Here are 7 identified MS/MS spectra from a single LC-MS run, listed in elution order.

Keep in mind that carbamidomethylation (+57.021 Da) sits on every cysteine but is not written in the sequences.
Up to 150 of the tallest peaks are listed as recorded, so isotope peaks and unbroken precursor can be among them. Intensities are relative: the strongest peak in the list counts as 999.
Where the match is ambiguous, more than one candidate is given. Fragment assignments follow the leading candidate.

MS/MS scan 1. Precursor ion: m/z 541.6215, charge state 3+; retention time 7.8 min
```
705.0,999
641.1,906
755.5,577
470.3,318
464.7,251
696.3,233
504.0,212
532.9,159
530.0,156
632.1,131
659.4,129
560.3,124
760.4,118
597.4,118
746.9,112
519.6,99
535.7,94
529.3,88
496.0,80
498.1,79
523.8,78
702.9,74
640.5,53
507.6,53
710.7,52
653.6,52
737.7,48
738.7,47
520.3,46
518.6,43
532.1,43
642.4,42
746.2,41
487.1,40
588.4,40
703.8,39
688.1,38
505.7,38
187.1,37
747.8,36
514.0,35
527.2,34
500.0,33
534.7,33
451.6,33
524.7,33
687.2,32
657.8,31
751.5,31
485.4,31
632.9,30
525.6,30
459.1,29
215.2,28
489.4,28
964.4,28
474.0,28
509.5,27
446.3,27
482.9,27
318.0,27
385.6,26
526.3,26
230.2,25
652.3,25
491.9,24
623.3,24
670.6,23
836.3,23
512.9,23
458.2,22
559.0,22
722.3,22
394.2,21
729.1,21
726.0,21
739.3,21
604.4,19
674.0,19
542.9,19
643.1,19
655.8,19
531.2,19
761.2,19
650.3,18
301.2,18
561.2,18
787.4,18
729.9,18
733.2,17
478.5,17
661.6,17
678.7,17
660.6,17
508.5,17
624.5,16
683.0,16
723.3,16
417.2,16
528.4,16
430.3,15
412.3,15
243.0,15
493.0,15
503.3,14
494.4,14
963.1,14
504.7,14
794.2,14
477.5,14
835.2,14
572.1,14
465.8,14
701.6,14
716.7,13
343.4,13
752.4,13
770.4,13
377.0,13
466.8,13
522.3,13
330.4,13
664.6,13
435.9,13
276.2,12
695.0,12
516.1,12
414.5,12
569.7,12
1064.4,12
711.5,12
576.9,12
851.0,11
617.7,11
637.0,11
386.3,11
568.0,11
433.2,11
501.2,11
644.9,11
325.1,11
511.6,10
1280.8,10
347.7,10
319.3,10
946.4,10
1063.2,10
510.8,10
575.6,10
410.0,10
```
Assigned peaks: [(446.3, "y4"), (560.3, "y5 +N"), (659.4, "y6 +V"), (394.2, "y7 2+ +Q"), (532.9, "y9 2+ +YN"), (597.4, "y10 2+ +E"), (641.1, "y11 2+ +S"), (705.0, "y12 2+ +K"), (470.3, "y12 3+"), (755.5, "y13 2+ +T"), (504.0, "y13 3+"), (215.2, "b2 +IT"), (722.3, "b6"), (836.3, "b7 +N"), (964.4, "b8 +Q"), (482.9, "b8 2+"), (653.6, "b11 2+ +VNK"), (632.1, "y11-H2O 2+"), (464.7, "y12-H2O 3+ or y12-NH3 3+"), (696.3, "y12-NH3 2+ or y12-H2O 2+"), (535.7, "precursor-H2O 3+"), (561.2, "y5 isotope"), (660.6, "y6 isotope")]
Sequence: ITKSEYNQVNKNGK (prob. 0.99)
Mods: none | Mass error: +0.2 ppm | Bonds covered: 11 of 13 | Species: Lactiplantibacillus plantarum | Measured neutral mass: 1621.843 Da

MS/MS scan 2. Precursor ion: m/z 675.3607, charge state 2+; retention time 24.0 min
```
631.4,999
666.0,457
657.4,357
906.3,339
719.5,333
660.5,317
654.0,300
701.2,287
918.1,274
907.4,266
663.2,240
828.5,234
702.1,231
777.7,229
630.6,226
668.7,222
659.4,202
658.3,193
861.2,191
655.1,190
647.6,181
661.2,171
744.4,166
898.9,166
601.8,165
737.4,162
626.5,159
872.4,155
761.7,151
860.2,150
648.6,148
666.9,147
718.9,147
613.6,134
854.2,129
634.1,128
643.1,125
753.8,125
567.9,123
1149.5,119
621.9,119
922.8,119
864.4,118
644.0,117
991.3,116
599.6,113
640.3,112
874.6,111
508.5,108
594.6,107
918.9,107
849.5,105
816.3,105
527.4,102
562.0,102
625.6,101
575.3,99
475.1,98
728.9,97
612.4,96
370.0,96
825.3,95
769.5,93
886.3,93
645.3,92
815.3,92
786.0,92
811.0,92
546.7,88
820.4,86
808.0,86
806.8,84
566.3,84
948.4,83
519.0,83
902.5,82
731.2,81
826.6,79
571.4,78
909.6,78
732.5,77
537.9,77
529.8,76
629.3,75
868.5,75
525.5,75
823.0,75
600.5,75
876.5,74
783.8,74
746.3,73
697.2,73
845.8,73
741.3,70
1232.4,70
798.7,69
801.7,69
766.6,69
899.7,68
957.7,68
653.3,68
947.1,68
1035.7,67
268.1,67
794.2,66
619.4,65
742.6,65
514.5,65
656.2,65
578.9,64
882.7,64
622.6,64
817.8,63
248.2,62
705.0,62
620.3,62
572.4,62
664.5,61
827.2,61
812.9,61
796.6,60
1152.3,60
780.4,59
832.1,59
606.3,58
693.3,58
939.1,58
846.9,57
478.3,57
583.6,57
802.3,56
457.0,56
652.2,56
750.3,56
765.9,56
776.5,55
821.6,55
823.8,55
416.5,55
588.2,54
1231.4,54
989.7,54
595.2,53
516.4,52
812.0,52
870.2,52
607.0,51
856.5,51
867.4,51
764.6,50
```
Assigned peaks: [(248.2, "y2 +TK"), (631.4, "y6"), (744.4, "y7 +I"), (1035.7, "y9 +YQ"), (1149.5, "y10 +N"), (478.3, "b4"), (606.3, "b5 +Q"), (719.5, "b6 +I"), (516.4, "y5-H2O"), (856.5, "b8-NH3"), (666.0, "precursor-H2O 2+")]
Sequence: SINYQIPGTQTK (prob. 0.90)
Mods: none | Mass error: +6.0 ppm | Bonds covered: 6 of 11 | Species: Lactiplantibacillus plantarum | Measured neutral mass: 1348.707 Da

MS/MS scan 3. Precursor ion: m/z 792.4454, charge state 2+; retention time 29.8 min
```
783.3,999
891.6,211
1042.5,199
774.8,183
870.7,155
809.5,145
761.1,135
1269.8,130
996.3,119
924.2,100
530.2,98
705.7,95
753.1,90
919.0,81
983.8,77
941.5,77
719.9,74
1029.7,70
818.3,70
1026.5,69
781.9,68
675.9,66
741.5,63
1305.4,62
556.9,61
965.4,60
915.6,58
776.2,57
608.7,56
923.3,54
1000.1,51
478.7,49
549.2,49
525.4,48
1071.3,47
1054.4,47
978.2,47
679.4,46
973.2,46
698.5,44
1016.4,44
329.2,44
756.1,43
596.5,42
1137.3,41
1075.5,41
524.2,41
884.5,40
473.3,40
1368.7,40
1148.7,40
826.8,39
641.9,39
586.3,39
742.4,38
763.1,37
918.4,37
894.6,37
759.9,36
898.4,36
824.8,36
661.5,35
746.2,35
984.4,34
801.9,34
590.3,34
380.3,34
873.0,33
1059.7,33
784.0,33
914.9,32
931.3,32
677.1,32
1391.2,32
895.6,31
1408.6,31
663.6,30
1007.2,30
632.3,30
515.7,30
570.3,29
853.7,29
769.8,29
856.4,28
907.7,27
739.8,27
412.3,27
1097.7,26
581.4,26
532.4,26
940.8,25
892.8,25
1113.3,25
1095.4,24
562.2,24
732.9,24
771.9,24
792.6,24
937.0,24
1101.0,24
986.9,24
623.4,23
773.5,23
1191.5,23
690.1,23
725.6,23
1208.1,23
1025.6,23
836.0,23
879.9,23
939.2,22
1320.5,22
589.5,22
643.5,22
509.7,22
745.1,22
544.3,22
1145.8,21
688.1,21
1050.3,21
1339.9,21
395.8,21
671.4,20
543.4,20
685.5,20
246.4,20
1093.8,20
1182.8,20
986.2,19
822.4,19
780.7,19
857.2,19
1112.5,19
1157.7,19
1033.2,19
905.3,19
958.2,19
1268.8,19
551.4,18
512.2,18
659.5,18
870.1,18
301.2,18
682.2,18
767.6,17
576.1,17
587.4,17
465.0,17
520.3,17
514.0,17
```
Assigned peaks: [(473.3, "y5"), (530.2, "y6 +G"), (870.7, "y9 +QVL"), (1042.5, "y11 +TA"), (1368.7, "y14 +VNL"), (524.2, "b5-H2O"), (1269.8, "y13 or b13"), (783.3, "precursor-H2O 2+")]
Sequence: QSVNLTAQVLGGTAPK (prob. 0.98)
Mods: none | Mass error: +5.3 ppm | Bonds covered: 5 of 15 | Species: Lactiplantibacillus plantarum | Measured neutral mass: 1582.876 Da

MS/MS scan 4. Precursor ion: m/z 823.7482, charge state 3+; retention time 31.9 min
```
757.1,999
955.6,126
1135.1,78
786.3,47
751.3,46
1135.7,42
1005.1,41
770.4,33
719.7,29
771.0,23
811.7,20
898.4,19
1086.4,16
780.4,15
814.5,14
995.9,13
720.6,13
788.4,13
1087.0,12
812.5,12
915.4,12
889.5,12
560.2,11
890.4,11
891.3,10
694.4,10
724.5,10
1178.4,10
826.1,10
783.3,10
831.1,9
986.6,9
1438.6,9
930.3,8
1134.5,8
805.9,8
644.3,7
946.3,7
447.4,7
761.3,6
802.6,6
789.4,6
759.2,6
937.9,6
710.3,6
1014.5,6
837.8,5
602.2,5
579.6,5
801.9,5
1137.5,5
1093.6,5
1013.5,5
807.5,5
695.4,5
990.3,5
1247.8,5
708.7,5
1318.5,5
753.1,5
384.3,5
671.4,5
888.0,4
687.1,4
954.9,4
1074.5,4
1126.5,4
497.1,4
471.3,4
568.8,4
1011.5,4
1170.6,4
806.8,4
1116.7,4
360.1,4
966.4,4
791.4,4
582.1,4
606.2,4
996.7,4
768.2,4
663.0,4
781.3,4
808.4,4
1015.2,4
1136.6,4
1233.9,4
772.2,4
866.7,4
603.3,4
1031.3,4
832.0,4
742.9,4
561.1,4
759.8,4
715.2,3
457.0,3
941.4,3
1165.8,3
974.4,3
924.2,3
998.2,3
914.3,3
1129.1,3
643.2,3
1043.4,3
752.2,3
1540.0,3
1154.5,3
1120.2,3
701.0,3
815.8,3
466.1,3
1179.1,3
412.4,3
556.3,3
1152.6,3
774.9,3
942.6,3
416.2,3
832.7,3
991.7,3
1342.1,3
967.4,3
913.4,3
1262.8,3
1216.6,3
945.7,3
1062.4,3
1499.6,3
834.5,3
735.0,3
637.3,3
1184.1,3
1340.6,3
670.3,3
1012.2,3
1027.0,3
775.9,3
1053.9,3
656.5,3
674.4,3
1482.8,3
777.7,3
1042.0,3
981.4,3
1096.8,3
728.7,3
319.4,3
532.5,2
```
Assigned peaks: [(719.7, "y13 2+"), (955.6, "y17 2+"), (1005.1, "y18 2+ +V"), (1135.1, "y20 2+ +PY"), (757.1, "y20 3+"), (786.3, "y21 3+ +S")]
Sequence: ISPYVNQQTPTFYVHGFQGSAK (prob. 0.90)
Mods: none | Mass error: +4.2 ppm | Bonds covered: 5 of 21 | Species: Lactiplantibacillus plantarum | Measured neutral mass: 2468.223 Da

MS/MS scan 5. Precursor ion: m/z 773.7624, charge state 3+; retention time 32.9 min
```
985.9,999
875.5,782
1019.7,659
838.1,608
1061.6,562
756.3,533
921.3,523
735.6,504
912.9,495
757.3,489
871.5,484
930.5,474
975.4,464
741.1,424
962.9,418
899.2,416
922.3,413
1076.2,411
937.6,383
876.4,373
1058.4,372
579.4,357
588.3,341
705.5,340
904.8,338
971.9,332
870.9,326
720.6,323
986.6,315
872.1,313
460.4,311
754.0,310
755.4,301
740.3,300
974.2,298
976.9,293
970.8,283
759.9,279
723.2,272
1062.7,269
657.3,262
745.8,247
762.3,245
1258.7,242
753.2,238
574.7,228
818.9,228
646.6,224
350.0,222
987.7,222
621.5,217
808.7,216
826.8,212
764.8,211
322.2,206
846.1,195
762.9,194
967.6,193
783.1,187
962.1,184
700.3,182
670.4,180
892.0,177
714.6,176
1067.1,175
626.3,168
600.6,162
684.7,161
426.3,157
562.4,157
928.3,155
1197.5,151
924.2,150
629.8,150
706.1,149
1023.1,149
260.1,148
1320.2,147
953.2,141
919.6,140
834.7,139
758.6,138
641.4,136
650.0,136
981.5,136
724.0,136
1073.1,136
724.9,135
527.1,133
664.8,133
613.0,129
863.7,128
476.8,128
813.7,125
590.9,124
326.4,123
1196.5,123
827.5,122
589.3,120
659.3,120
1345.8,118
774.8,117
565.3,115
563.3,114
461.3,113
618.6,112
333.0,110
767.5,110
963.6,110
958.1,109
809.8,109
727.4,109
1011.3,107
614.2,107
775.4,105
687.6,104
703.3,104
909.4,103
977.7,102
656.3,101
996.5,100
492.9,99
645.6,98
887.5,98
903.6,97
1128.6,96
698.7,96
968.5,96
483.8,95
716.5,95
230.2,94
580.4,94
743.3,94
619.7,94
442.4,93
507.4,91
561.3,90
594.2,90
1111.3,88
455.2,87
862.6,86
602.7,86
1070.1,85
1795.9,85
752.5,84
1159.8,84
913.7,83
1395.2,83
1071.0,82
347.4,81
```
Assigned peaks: [(347.4, "y3 +TAR"), (460.4, "y4 +L"), (588.3, "y5 +Q"), (875.5, "y7 +TW"), (1061.6, "y9 +SV"), (871.5, "y16 2+"), (921.3, "y17 2+ +T"), (985.9, "y18 2+ +K"), (1067.1, "y19 2+ +Y"), (350.0, "b2 +WY"), (579.4, "b4 +KT"), (903.6, "b7 +PVK"), (1258.7, "b11"), (629.8, "b11 2+"), (723.2, "b13 2+ +SV"), (930.5, "b16 2+ +TWQ"), (1073.1, "b19 2+ +LTA"), (561.3, "b4-H2O"), (659.3, "b5-NH3"), (322.2, "a2"), (1345.8, "y12 or b12"), (461.3, "y4 isotope"), (580.4, "b4 isotope"), (589.3, "y5 isotope"), (876.4, "y7 isotope"), (1062.7, "y9 isotope")]
Sequence: WYKTPVKAGNLSVTWQLTAR (prob. 0.99)
Mods: none | Mass error: +5.1 ppm | Bonds covered: 11 of 19 | Species: Lactiplantibacillus plantarum | Measured neutral mass: 2318.265 Da

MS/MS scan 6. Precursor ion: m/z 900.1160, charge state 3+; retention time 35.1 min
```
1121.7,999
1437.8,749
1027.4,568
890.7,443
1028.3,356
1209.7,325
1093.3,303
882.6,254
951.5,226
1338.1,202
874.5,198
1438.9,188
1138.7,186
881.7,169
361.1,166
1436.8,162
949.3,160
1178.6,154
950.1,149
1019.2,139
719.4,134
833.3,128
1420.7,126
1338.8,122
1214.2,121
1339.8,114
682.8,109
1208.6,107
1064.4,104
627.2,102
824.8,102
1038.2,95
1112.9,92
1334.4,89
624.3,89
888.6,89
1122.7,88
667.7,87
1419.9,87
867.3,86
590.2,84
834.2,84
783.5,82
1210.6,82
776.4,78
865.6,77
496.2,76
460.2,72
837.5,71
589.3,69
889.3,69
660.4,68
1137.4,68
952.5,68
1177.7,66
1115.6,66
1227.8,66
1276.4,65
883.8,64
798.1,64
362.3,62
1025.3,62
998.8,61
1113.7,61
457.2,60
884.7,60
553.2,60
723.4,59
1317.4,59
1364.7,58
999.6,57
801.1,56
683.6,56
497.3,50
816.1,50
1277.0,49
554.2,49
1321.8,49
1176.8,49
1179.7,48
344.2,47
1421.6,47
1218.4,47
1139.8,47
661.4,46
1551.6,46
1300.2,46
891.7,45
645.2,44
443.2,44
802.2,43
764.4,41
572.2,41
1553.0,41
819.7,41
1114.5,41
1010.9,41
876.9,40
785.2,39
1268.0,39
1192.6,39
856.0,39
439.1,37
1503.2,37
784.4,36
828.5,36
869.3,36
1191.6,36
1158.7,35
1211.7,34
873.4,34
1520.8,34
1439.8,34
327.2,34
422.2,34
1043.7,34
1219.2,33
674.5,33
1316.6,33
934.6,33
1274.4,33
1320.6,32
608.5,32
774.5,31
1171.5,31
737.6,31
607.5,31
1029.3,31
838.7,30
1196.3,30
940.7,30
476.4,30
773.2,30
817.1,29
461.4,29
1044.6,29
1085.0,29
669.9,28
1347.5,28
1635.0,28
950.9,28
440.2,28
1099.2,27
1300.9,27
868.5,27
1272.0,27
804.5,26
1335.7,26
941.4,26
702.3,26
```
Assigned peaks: [(624.3, "y5"), (723.4, "y6 +V"), (837.5, "y7 +N"), (951.5, "y8 +N"), (1064.4, "y9 +I"), (1178.6, "y10 +N"), (1364.7, "y11 +W"), (949.3, "y15 2+"), (1027.4, "y17 2+ +GV"), (1093.3, "y18 2+ +M"), (1121.7, "y19 2+ +G"), (1214.2, "y21 2+ +GQ"), (867.3, "y23 3+ +GD"), (457.2, "b5"), (645.2, "b7 +GM"), (702.3, "b8 +G"), (1171.5, "b12"), (1334.4, "b13 +Y"), (667.7, "b13 2+"), (1520.8, "b14 +W"), (874.5, "b16 2+ +NI"), (1038.2, "b19 2+ +NNV"), (627.2, "b7-H2O"), (783.5, "b9-H2O"), (784.4, "b9-H2O isotope"), (838.7, "y7 isotope"), (952.5, "y8 isotope"), (1179.7, "y10 isotope")]
Sequence: VGDGQGMGVNQQYWNINNVQLHVK (prob. 0.99)
Mods: none | Mass error: +6.7 ppm | Bonds covered: 15 of 23 | Species: Lactiplantibacillus plantarum | Measured neutral mass: 2697.326 Da

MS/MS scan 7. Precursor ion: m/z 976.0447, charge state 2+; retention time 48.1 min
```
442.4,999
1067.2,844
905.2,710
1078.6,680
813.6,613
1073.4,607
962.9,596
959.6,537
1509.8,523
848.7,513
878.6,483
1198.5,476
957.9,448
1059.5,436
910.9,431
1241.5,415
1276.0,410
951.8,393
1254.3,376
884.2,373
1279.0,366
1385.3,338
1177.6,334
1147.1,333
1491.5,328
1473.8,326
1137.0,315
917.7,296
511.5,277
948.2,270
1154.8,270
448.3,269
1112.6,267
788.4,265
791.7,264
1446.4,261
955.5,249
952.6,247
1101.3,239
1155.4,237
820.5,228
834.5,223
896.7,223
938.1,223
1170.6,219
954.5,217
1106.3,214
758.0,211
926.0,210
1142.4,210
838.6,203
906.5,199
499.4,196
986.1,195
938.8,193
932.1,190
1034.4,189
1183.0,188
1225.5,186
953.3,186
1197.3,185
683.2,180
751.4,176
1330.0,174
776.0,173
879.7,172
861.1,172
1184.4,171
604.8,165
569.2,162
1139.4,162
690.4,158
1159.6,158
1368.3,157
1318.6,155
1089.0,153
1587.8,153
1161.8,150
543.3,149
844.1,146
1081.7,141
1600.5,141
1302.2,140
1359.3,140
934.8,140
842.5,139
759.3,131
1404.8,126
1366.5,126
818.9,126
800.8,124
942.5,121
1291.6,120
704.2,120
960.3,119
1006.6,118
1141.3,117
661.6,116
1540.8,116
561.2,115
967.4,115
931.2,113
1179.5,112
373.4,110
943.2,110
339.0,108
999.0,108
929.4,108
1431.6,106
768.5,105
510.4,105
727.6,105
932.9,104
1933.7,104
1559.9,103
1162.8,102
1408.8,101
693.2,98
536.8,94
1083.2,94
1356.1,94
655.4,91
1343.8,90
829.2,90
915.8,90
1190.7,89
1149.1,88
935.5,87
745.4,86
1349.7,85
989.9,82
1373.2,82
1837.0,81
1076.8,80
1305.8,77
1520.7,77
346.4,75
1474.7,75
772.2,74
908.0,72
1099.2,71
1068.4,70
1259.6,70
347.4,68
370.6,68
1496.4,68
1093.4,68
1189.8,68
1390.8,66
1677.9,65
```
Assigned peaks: [(442.4, "y4"), (543.3, "y5 +T"), (690.4, "y6 +F"), (878.6, "y8 +ST"), (1078.6, "y10 +VT"), (1177.6, "y11 +V"), (1404.8, "y13 +NL"), (1073.4, "b10"), (1408.8, "b13 +STF"), (1509.8, "b14 +T"), (1677.9, "b16 +PA"), (1159.6, "y11-H2O"), (954.5, "b9-H2O"), (955.5, "b9-NH3"), (1390.8, "b13-H2O"), (967.4, "precursor-H2O 2+"), (879.7, "y8 isotope")]
Sequence: GTFIQNLVVTSTFTPAVR (prob. 0.99)
Mods: none | Mass error: +8.9 ppm | Bonds covered: 8 of 17 | Species: Lactiplantibacillus plantarum | Measured neutral mass: 1950.075 Da

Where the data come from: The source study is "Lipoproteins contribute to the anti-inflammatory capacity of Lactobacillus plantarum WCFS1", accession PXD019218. The sample under study is from Lactiplantibacillus plantarum WCFS1. Lactobacillus plantarum WCFS1 wild type and its lgt (prolipoprotein diacylglyceryl transferase) deletion mutant were compared by proteomics of culture supernatant proteins. The aim was to see how loss of lipoprotein acylation changes the secreted proteins, including release of lipoproteins. Experimental condition: strain: WCFS1; material: culture supernatant proteins; medium: chemically defined medium; extract: TCA precipitation, SDS-PAGE gel slices; genotype: lgt deletion mutant; fraction: gel slice 5. Proteins were cut into peptides with trypsin. These are CID spectra acquired on LTQ Orbitrap. Fragment masses are of low resolution, good to about 0.5 m/z.